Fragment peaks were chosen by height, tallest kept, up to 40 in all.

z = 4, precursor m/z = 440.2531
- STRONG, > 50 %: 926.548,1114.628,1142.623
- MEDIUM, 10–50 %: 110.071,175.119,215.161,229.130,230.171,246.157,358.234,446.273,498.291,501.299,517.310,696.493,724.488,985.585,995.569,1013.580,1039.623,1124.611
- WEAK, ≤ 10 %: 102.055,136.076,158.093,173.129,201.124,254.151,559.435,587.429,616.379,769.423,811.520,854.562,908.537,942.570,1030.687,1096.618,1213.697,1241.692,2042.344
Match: (tmt)-K(tmt)HSDSEVASLAR - 99%
Modified residues: a TMT 6/10/11-plex tag on the N-terminus and a TMT 6/10/11-plex tag on K1
Precursor error: -0.3 ppm
Cleavages seen: 10 of 11
Taxon: Homo sapiens
Annotated peaks: {"102.055": "imm(E)", "110.071": "imm(H)", "158.093": "y1-NH3", "173.129": "int. SL-CO", "175.119": "y1", "201.124": "int. SL", "229.130": "y2-NH3", "230.171": "whole tag", "246.157": "y2", "446.273": "y4", "498.291": "b5-H2O(2+)", "517.310": "y5", "559.435": "a1", "587.429": "b1", "616.379": "y6", "696.493": "a2", "724.488": "b2", "811.520": "b3", "908.537": "b4-H2O", "926.548": "b4", "985.585": "a5", "995.569": "b5-H2O", "1013.580": "b5", "1114.628": "a6", "1124.611": "b6-H2O", "1142.623": "b6", "1213.697": "a7", "1241.692": "b7"}

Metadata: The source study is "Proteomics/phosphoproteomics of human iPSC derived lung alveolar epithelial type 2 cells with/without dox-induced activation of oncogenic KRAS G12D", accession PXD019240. This one is from Homo sapiens. The protease here was trypsin. Instrument for these spectra: Q Exactive HF-X. Where isotope peaks gave a fragment's charge, it was converted to its singly charged m/z.